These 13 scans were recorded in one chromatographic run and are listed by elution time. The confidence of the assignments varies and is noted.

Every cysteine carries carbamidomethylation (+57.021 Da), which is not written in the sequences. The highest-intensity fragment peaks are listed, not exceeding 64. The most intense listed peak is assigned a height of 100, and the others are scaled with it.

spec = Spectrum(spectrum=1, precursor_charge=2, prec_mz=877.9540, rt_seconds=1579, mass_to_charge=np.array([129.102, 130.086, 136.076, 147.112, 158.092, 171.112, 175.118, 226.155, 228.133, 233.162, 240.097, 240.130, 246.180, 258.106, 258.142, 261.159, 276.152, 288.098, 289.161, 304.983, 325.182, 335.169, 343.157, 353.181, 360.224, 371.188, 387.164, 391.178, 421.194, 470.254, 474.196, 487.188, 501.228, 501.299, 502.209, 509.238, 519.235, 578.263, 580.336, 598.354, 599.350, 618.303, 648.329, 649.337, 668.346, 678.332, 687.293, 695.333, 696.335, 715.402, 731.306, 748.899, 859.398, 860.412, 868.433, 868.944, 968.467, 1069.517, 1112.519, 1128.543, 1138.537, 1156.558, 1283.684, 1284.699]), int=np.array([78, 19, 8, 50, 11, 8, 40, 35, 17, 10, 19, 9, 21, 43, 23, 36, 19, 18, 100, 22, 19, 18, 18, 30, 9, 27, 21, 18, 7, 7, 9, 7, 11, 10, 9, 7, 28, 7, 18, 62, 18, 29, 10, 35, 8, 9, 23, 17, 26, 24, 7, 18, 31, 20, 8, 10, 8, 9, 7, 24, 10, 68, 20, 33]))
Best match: AADSGERPLATSPPGTVK at M+1
Probability correct: 0.90
Assigned peaks: 129.102 y1-18; 130.086 y1-17; 147.112 y1; 240.097 b3-18; 240.130 int GTV-18; 246.180 y2; 258.106 b3; 258.142 int GTV; 353.181 int PPGT; 470.254 int PLATS; 501.299 y5; 580.336 y6-18; 598.354 y6; 618.303 b13-18(2+); 668.346 y7-17; 687.293 b7; 695.333 b15-18(2+); 748.899 y15(2+); 868.433 precursor-18(2+); 868.944 precursor-17(2+); 968.467 b10; 1069.517 b11; 1138.537 b12-18; 1156.558 b12

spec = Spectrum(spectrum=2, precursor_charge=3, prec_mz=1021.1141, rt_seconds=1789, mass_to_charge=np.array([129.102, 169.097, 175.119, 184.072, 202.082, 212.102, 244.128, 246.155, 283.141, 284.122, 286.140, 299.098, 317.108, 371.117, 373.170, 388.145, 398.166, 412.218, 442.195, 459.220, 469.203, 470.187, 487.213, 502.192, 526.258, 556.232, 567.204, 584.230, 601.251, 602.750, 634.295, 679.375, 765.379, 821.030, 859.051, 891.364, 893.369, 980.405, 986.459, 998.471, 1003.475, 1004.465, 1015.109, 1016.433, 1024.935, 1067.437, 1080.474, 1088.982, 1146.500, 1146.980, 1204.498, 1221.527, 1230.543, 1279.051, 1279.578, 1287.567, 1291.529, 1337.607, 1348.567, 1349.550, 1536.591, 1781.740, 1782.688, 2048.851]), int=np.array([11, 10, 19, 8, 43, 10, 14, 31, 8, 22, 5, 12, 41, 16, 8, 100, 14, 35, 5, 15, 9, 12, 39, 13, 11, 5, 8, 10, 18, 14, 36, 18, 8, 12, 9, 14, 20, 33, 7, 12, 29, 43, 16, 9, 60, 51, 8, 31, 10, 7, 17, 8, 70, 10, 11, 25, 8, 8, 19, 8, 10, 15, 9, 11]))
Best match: NSDAVNPADKPAVGTSGMGSHSSGSDMQEAR at M+1
Probability correct: 0.99
Assigned peaks: 169.097 int PA; 175.119 y1; 184.072 b2-18; 202.082 b2; 212.102 int NP; 244.128 int DK; 246.155 y2; 283.141 int NPA; 284.122 int PAD; 286.140 int DAV; 299.098 b3-18; 317.108 b3; 371.117 b4-17; 373.170 int SDAV; 388.145 b4; 398.166 int NPAD; 412.218 int PADK; 459.220 a5; 469.203 b5-18; 470.187 b5-17; 487.213 b5; 584.230 b6-17; 601.251 b6; 602.750 y11(2+); 634.295 y5; 891.364 y18(2+); 893.369 y8; 980.405 y9; 1015.109 precursor-17(3+); 1016.433 y21-17(2+); 1024.935 y21(2+); 1067.437 y10; 1080.474 y22-17(2+); 1088.982 y22(2+); 1146.500 y23(2+); 1204.498 y11; 1221.527 y25-18(2+); 1230.543 y25(2+); 1279.051 y26-17(2+); 1287.567 y26(2+); 1291.529 y12; 2048.851 y21

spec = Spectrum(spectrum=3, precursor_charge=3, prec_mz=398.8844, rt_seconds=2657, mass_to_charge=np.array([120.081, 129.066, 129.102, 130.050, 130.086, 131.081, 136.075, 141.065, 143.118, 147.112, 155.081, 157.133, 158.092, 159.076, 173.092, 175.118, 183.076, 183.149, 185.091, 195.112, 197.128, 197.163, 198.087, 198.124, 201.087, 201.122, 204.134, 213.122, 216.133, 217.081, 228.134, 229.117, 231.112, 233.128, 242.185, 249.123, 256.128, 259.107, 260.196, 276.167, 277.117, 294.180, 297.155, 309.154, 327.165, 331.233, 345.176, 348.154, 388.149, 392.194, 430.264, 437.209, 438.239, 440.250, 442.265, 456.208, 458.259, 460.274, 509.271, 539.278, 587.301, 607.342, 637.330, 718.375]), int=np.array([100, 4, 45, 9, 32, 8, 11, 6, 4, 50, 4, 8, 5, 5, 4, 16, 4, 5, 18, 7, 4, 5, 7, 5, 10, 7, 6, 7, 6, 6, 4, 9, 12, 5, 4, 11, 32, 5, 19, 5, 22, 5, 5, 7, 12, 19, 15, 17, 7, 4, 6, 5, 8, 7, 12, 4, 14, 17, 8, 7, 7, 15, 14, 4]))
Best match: KSELEFEALK at M+1
Probability correct: 0.99
Assigned peaks: 120.081 F immonium; 129.102 y1-18; 130.086 y1-17; 147.112 y1; 173.092 b3(2+); 183.076 int EA-18; 198.124 b2-18; 201.087 int EA; 216.133 b2; 217.081 int SE; 242.185 y2-18; 249.123 int EF-28; 259.107 int EF-18; 260.196 y2; 277.117 int EF; 327.165 b3-18; 331.233 y3; 345.176 b3; 348.154 int FEA; 430.264 a4; 440.250 b4-18; 442.265 y4-18; 458.259 b4; 460.274 y4; 587.301 b5; 607.342 y5; 718.375 y6-18

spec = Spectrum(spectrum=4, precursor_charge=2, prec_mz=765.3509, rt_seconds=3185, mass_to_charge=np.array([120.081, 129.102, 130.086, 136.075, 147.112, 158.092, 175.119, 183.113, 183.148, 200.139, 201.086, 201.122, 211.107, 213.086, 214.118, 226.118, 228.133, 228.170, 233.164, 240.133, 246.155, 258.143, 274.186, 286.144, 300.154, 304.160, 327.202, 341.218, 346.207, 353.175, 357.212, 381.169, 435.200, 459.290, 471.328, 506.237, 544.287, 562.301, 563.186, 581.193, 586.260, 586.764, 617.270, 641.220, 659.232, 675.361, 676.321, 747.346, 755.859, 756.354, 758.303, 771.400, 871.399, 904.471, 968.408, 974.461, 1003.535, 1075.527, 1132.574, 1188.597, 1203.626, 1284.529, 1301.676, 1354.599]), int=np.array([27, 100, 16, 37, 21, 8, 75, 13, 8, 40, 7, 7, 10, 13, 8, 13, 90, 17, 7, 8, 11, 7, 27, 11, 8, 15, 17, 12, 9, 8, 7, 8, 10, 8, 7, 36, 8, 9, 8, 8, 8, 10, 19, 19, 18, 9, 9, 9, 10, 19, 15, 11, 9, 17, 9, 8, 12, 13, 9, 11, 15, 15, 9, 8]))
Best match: VKEGMNIVEAMER with an aluminium ion in place of three protons (+23.958 Da) (unlocalised)
Probability correct: 0.90
Assigned peaks: 158.092 y1-17; 175.119 y1; 228.170 b2; 304.160 y2; 327.202 int NIV; 357.212 b3; 435.200 y3; 506.237 y4; 641.220 y5-18; 659.232 y5; 756.354 precursor-18(2+); 758.303 y6; 871.399 y7; 968.408 y8-17; 1284.529 y11-18

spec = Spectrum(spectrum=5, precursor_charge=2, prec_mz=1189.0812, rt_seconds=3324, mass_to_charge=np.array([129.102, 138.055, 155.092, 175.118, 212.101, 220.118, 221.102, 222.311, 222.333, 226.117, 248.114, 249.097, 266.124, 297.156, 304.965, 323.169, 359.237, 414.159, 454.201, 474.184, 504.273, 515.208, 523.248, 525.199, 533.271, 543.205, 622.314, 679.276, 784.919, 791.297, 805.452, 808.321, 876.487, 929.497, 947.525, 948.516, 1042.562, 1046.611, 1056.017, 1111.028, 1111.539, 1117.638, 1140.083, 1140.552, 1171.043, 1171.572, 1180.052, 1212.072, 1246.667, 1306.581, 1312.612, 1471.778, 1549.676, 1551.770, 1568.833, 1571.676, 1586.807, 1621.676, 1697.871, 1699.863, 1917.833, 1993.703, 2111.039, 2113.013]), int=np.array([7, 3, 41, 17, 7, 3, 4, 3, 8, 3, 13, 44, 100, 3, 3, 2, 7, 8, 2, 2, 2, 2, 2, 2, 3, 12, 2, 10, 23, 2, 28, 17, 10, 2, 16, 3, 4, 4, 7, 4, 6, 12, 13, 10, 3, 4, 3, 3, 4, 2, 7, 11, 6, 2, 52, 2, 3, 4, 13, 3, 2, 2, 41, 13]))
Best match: HQPNSDEPPQEAVAAPYSVLAR at M+1
Probability correct: 0.99
Assigned peaks: 175.118 y1; 212.101 int PN; 226.117 int QP; 248.114 b2-18; 249.097 b2-17; 266.124 b2; 323.169 int PPQ; 359.237 y3; 414.159 int PNSD; 523.248 int PPQEA; 543.205 int PNSDE; 622.314 int PPQEAV; 679.276 b6; 784.919 y15(2+); 791.297 b7-17; 805.452 y7; 808.321 b7; 876.487 y8; 947.525 y9; 1056.017 y20(2+); 1111.028 y21-18(2+); 1111.539 y21-17(2+); 1117.638 y11; 1180.052 precursor-17(2+); 1246.667 y12; 1471.778 y14; 1568.833 y15; 1697.871 y16; 2111.039 y20

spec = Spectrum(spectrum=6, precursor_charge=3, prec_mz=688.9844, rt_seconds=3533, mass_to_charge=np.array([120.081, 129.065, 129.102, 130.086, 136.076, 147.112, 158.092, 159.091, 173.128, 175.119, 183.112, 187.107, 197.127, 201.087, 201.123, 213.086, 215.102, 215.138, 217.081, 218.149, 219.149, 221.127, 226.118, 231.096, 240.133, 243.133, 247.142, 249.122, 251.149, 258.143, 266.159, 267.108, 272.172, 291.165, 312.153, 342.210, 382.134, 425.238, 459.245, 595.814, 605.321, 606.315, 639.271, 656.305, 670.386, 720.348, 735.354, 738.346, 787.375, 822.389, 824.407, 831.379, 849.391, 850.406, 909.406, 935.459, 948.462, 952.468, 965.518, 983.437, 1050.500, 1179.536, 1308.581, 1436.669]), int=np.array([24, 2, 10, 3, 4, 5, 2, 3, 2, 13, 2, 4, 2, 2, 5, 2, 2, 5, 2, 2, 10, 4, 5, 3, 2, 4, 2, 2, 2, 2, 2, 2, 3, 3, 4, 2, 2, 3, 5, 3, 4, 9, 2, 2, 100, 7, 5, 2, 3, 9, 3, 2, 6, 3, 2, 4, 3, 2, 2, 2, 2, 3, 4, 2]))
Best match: VFDEHKEEDLSEFFHR at M+1
Probability correct: 0.99
Assigned peaks: 120.081 F immonium; 158.092 y1-17; 175.119 y1; 219.149 a2; 247.142 b2; 382.134 int DEH; 459.245 y3; 606.315 y4; 735.354 y5; 738.346 b6-18; 787.375 y12(2+); 822.389 y6; 909.406 y14(2+); 935.459 y7; 1050.500 y8; 1179.536 y9; 1308.581 y10; 1436.669 y11

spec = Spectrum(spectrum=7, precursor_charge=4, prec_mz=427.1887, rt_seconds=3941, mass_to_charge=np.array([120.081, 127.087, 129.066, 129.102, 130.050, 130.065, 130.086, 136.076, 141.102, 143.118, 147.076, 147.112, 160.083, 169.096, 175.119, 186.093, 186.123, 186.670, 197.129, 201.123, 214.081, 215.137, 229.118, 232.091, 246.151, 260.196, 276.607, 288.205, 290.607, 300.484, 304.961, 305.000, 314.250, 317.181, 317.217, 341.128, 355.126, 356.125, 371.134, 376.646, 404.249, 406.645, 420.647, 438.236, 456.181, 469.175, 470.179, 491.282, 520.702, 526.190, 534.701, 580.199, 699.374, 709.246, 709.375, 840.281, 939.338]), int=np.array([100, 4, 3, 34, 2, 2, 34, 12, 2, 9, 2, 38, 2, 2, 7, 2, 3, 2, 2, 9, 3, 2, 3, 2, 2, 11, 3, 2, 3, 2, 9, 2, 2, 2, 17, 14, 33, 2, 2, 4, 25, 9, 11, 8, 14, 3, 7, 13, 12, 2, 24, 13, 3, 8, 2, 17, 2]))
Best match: NVQAEEMVEFSSGLK plus a calcium ion in place of two protons (+37.947 Da), site not determined
Probability correct: 0.90
Assigned peaks: 120.081 F immonium; 129.102 y1-18; 130.086 y1-17; 147.112 y1; 186.123 a2; 201.123 int VE-28; 214.081 int SSG-18; 229.118 int VE; 232.091 int SSG; 260.196 y2; 317.217 y3; 404.249 y4; 491.282 y5; 580.199 b5; 709.246 b6; 840.281 b7

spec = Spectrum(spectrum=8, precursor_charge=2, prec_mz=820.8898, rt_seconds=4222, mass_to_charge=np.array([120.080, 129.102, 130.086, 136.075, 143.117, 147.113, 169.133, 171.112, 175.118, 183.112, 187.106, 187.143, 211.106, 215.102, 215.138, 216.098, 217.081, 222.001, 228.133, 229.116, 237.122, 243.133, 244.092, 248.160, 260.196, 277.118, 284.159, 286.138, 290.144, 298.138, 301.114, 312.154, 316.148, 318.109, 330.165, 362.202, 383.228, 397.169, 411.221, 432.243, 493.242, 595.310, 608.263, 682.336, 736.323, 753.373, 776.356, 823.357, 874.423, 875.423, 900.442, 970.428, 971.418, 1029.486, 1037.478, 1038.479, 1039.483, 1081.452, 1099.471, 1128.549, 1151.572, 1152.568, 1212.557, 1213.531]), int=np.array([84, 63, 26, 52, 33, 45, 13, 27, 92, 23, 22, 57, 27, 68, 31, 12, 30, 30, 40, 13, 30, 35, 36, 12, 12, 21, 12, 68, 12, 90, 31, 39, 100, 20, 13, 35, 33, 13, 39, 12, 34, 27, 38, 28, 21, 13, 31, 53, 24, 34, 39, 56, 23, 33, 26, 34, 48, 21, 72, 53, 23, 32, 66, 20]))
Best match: VDTILEFSQN[+0.9840]MNTK
Probability correct: 0.98
Assigned peaks: 120.080 F immonium; 129.102 y1-18; 130.086 y1-17; 147.113 y1; 187.106 a2; 215.102 b2; 248.160 y2; 298.138 b3-18; 312.154 int DTI-18; 316.148 b3; 330.165 int DTI; 362.202 y3; 411.221 b4-18; 493.242 y4; 608.263 y5; 736.323 y6; 823.357 y7; 970.428 y8; 1081.452 y9-18; 1099.471 y9; 1212.557 y10

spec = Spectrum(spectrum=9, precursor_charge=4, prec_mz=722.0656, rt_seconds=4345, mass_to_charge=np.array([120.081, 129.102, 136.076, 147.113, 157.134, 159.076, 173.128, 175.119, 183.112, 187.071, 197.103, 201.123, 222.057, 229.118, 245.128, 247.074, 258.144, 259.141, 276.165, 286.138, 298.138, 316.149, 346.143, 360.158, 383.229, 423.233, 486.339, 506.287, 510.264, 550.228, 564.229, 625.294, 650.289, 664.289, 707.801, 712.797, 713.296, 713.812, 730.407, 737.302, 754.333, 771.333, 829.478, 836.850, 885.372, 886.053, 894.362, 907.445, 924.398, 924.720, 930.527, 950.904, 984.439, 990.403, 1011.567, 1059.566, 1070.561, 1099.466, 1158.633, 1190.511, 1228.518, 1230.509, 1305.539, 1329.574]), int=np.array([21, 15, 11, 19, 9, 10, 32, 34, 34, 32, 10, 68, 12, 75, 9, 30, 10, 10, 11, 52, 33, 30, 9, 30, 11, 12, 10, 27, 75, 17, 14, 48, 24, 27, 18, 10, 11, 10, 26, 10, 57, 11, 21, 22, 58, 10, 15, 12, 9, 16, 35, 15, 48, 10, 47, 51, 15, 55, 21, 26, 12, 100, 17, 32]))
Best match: no confident match

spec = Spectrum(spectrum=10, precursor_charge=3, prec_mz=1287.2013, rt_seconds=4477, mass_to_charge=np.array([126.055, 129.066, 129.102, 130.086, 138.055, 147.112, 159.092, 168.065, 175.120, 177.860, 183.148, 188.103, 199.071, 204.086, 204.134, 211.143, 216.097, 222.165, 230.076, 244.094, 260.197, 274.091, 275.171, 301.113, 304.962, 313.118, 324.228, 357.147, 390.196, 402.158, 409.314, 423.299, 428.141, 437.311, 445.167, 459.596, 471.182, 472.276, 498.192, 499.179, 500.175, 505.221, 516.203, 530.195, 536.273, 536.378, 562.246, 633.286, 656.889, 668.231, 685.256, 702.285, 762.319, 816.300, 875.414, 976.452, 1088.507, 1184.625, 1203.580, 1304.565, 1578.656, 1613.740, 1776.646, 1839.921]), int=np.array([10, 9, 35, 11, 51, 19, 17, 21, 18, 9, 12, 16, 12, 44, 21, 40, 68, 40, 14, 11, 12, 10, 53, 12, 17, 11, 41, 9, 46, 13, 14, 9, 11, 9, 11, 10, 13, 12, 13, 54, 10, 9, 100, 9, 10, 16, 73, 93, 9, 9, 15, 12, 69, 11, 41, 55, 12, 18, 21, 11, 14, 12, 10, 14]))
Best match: NTDNAWMETEAVNYHDETGETMDNLTLEAGDDAGK at M+2
Probability correct: 0.90
Assigned peaks: 129.066 int AG; 129.102 y1-18; 130.086 y1-17; 147.112 y1; 159.092 W immonium; 188.103 a2; 199.071 b2-17; 204.134 y2; 216.097 b2; 230.076 int DN; 275.171 y3; 301.113 int DNA; 313.118 b3-18; 390.196 y4; 402.158 int TDNA; 428.141 b4-17; 445.167 b4; 498.192 b5-18; 499.179 b5-17; 505.221 y5; 516.203 b5; 530.195 int NYHD; 536.273 y11-18(2+); 562.246 y6; 633.286 y7; 685.256 b6-17; 702.285 b6; 762.319 y8; 816.300 b7-17; 875.414 y9; 976.452 y10; 1203.580 y12; 1578.656 y29(2+)

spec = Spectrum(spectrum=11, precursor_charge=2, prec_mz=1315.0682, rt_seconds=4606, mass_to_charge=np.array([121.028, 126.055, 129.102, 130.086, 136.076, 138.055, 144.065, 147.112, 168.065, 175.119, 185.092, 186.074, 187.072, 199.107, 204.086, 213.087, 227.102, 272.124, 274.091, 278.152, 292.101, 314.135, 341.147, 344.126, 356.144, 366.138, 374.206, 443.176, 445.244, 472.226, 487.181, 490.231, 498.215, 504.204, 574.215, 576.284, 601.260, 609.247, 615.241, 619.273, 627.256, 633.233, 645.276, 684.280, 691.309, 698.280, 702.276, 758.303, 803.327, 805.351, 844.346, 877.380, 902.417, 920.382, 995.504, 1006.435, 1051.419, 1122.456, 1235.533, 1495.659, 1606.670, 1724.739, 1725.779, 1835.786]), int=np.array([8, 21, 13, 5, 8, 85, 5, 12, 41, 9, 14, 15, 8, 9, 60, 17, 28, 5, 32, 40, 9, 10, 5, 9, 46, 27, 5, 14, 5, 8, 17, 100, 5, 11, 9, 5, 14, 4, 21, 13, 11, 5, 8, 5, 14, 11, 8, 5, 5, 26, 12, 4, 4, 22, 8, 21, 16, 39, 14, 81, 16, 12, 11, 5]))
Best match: TTSPEEMQTQPYIAMDWEPDMK at M+1
Probability correct: 0.99
Assigned peaks: 129.102 y1-18; 130.086 y1-17; 136.076 Y immonium; 147.112 y1; 185.092 b2-18; 199.107 int PE-28; 213.087 int PD; 227.102 int PE; 272.124 b3-18; 278.152 y2; 314.135 int SPE; 344.126 int PDM; 356.144 int PEE; 374.206 int PYI; 443.176 int SPEE; 445.244 int PYIA; 487.181 int PEEM; 490.231 y4; 498.215 b5-18; 576.284 int PYIAM; 601.260 y5-18; 615.241 int PEEMQ; 619.273 y5; 627.256 b6-18; 645.276 b6; 691.309 int PYIAMD; 758.303 b7-18; 805.351 y6; 920.382 y7; 1051.419 y8; 1122.456 y9; 1235.533 y10; 1495.659 y12; 1835.786 y15-17

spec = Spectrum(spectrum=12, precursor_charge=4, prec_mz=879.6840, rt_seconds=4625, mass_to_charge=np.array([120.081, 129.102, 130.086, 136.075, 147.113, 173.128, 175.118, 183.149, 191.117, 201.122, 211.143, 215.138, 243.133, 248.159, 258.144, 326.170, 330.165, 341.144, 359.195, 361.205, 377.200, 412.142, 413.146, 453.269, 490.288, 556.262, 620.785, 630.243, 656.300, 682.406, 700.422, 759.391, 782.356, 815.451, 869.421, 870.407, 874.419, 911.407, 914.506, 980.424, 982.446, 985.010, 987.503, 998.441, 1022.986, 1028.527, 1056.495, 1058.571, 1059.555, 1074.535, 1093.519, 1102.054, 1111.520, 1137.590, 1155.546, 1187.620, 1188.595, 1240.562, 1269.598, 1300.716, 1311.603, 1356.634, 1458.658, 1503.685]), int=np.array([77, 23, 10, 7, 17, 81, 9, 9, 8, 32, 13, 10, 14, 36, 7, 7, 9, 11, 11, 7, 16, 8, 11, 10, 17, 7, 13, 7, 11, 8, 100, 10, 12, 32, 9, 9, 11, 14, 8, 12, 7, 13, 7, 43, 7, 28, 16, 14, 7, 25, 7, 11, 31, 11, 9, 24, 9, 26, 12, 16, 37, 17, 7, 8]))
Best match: SLESLDHSEIEAFSNVERPSVEGSVDPLLETK at M+2
Probability correct: 0.99
Assigned peaks: 120.081 F immonium; 129.102 y1-18; 130.086 y1-17; 147.113 y1; 173.128 a2; 183.149 int PL-28; 201.122 b2; 211.143 int PL; 215.138 int LE-28; 243.133 int LE; 248.159 y2; 326.170 int DPL; 330.165 b3; 359.195 y3-18; 377.200 y3; 453.269 int PLLE; 490.288 y4; 556.262 b10(2+); 620.785 b11(2+); 656.300 b12(2+); 682.406 y6-18; 700.422 y6; 782.356 b7; 815.451 y7; 914.506 y8; 980.424 b9-18; 985.010 y18(2+); 998.441 b9; 1028.527 y19(2+); 1058.571 y10; 1093.519 b10-18; 1102.054 y20(2+); 1111.520 b10; 1137.590 y21(2+); 1155.546 b21-17(2+); 1187.620 y11; 1240.562 b11; 1311.603 b12; 1458.658 b13

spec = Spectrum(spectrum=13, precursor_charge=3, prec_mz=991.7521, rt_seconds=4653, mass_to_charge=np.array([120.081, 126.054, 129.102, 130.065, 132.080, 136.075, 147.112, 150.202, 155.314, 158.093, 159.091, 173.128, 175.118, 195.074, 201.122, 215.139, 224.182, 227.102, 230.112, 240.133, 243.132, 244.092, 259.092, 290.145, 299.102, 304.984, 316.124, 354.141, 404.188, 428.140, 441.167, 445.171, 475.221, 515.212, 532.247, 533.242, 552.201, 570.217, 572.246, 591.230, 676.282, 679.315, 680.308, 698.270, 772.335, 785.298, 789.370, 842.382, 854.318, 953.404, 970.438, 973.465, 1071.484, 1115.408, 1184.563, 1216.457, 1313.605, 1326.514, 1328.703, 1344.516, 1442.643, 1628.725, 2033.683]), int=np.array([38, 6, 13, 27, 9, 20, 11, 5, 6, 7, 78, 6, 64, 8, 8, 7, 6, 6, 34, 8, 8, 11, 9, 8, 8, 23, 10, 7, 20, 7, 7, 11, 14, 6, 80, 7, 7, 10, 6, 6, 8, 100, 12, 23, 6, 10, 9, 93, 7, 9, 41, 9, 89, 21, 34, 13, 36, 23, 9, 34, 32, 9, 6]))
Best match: ESHSEQSSNETQWEELTQYFGANDR at M+1
Probability correct: 0.99
Assigned peaks: 120.081 F immonium; 136.075 Y immonium; 158.093 y1-17; 159.091 W immonium; 175.118 y1; 215.139 int LT; 230.112 int TQ; 243.132 int EL; 244.092 int NE; 259.092 int EE; 290.145 y2; 354.141 b3; 404.188 y3; 441.167 b4; 445.171 int WEE; 475.221 y4; 515.212 y5-17; 532.247 y5; 552.201 b5-18; 570.217 b5; 679.315 y6; 698.270 b6; 785.298 b7; 842.382 y7; 854.318 b8-18; 953.404 y8-17; 970.438 y8; 1071.484 y9; 1115.408 b10; 1184.563 y10; 1216.457 b11; 1313.605 y11; 1326.514 b12-18; 1344.516 b12; 1442.643 y12; 1628.725 y13

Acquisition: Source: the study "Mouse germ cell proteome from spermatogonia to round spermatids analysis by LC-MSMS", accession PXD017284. Sample from Mus musculus. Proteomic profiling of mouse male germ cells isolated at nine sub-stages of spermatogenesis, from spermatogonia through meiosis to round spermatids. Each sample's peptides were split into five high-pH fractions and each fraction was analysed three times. Conditions of this sample: material: male germ cells; fraction: fraction 1. Cleaved with trypsin. Precursors were fragmented using HCD; instrument: Q Exactive HF.